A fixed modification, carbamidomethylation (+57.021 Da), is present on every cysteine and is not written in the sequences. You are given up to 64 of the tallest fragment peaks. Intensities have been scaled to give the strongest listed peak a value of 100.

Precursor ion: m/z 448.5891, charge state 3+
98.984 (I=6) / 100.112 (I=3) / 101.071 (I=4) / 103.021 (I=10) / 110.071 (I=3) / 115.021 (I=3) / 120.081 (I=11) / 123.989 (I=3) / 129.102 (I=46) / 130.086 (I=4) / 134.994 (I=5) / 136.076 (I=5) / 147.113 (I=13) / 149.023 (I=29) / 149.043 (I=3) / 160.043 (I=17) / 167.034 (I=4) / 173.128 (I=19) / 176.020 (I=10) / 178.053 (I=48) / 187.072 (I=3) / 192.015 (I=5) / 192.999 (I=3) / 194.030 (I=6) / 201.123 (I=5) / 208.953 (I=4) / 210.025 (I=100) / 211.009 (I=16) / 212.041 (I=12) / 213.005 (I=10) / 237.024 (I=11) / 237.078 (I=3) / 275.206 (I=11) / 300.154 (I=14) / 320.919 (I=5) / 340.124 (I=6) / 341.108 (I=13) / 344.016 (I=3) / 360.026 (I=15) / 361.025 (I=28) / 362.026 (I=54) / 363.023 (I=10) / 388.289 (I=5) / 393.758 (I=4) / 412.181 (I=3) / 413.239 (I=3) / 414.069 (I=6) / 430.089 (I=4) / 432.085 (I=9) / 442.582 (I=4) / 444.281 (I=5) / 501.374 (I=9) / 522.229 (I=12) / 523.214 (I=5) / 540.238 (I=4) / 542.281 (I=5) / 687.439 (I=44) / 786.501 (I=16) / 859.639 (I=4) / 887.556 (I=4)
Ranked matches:
1. QGGDVTVGELLKK, probability 99%
Molecular formula: C58H102N16O20 | Error: -0.1 ppm | Measured neutral mass: 1342.745 Da | Order not fixed by the main ion series: Q1-V5, G8-E9
Fragment annotation:
98.984 (I=6) unassigned / 100.112 (I=3) unassigned / 101.071 (I=4) a1 / 103.021 (I=10) unassigned / 110.071 (I=3) unassigned / 115.021 (I=3) unassigned / 120.081 (I=11) unassigned / 123.989 (I=3) unassigned / 129.102 (I=46) y1-H2O / 130.086 (I=4) y1-NH3 / 134.994 (I=5) unassigned / 136.076 (I=5) unassigned / 147.113 (I=13) y1 / 149.023 (I=29) unassigned / 149.043 (I=3) unassigned / 160.043 (I=17) unassigned / 167.034 (I=4) unassigned / 173.128 (I=19) unassigned / 176.020 (I=10) unassigned / 178.053 (I=48) unassigned / 187.072 (I=3) unassigned / 192.015 (I=5) unassigned / 192.999 (I=3) unassigned / 194.030 (I=6) unassigned / 201.123 (I=5) unassigned / 208.953 (I=4) unassigned / 210.025 (I=100) unassigned / 211.009 (I=16) unassigned / 212.041 (I=12) unassigned / 213.005 (I=10) unassigned / 237.024 (I=11) unassigned / 237.078 (I=3) unassigned / 275.206 (I=11) y2 / 300.154 (I=14) internal GEL / 320.919 (I=5) unassigned / 340.124 (I=6) b4-H2O / 341.108 (I=13) b4-NH3 / 344.016 (I=3) unassigned / 360.026 (I=15) unassigned / 361.025 (I=28) unassigned / 362.026 (I=54) unassigned / 363.023 (I=10) unassigned / 388.289 (I=5) y3 / 393.758 (I=4) y7 2+ / 412.181 (I=3) unassigned / 413.239 (I=3) internal GELL / 414.069 (I=6) unassigned / 430.089 (I=4) unassigned / 432.085 (I=9) unassigned / 442.582 (I=4) p-H2O 3+ / 444.281 (I=5) y8 2+ / 501.374 (I=9) y4 / 522.229 (I=12) unassigned / 523.214 (I=5) unassigned / 540.238 (I=4) b6-H2O / 542.281 (I=5) unassigned / 687.439 (I=44) y6 / 786.501 (I=16) y7 / 859.639 (I=4) unassigned / 887.556 (I=4) y8

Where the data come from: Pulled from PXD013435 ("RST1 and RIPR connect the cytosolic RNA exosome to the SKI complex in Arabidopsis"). Organism of origin: Arabidopsis thaliana. Experimental condition: strain: Col-0; material: flower buds. Cleavage enzyme: trypsin. The instrument used was Q Exactive.